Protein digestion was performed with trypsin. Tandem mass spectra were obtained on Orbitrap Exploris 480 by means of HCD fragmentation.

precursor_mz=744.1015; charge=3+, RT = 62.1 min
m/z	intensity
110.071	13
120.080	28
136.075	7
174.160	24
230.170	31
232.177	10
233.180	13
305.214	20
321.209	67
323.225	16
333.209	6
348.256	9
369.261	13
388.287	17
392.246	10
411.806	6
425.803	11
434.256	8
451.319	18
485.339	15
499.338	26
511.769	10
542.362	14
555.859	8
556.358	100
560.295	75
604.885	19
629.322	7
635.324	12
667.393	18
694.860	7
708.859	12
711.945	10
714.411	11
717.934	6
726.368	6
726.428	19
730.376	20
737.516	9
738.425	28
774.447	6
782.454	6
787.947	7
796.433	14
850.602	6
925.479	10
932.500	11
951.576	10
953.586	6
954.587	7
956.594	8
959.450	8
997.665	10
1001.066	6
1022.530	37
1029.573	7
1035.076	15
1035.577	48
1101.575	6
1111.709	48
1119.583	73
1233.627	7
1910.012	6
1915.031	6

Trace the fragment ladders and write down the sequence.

Neutral precursor mass: 2229.283 Da, from m/z 744.1015 at charge 3+.

Beginning at water plus a proton (19.018), read the y ions from the C-terminus:
y1 451.319: +432.301 = K(+304.21)
y3 667.393: +216.074 = a gap that may be C + L/I, or D + T, or E + S (this step gives no order)
y4 796.433: +129.040 = E
y5 925.479: +129.046 = E
y6 1022.530: +97.051 = P
y7 1119.583: +97.053 = P
y8 1233.627: +114.044 = N
From the last y ion to the intact peptide (MH+): 996.66 = a stretch of undetermined residues

b ladder as read from the N-terminus, with a proton (1.007) as the base:
b1 737.516: +736.509 = K(+304.21) with the terminal +304.21
b2 850.602: +113.086 = L/I
b3 997.665: +147.063 = F
b4 1111.709: +114.044 = N

Sequence with mass gaps: [TMTpro]-K[TMTpro]LFNPPEE(216.074 Da)K[TMTpro]. Leu and Ile weigh the same, so both are written L.

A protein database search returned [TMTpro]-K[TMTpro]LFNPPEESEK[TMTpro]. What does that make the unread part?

216.074 Da is SE, whose residues add up to 216.075.
Whole peptide: calculated 2229.283 Da, measured 2229.283.

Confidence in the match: 0.99
Fragment matches: 120.080 imm F, 305.214 cleaved tag, 369.261 b1++, 425.803 b2++, 451.319 y1, 499.338 b3++, 511.769 y6++, 556.358 b4++, 560.295 y7++, 604.885 b5++, 667.393 y3, 717.934 b7++, 737.516 b1, 738.425 prec-NH3+++, 782.454 b8++, 796.433 y4, 850.602 b2, 925.479 y5, 997.665 b3, 1022.530 y6, 1101.575 y7-H2O, 1111.709 b4, 1119.583 y7, 1233.627 y8